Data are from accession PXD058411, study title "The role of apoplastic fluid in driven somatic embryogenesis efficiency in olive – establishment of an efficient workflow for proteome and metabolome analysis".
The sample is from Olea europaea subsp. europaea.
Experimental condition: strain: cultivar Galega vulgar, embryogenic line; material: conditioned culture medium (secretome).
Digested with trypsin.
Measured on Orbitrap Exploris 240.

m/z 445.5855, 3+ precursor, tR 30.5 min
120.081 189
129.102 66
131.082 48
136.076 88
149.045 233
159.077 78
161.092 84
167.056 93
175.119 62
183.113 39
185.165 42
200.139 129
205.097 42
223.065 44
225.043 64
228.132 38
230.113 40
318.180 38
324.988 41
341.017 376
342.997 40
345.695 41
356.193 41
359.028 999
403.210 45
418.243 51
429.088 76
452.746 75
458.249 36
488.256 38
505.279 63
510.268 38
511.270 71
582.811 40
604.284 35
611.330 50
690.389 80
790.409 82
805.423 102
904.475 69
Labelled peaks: y1 +R = 175.119, y4 +GVS = 418.243, y7 +GSK = 690.389, y7++ = 345.695, y8 +D = 805.423, y8++ = 403.210, y9 +V = 904.475, y9++ = 452.746, y11++ +FL = 582.811, y12++ +G = 611.330, b3 +IGF = 318.180, imm(F) = 120.081
Suggested sequence: IGFLVDGSKGVSR, confident
Molecular formula: C59H99N17O18; Theoretical neutral mass: 1333.7354 Da; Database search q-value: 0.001; Source protein: Beta-xylosidase alpha-L-arabinofuranosidase 2-like (OLEA9_A062204, A0A8S0P6X0); Protein's organism: Olea europaea; Stretches of unproven order: G7-K9, G10-S12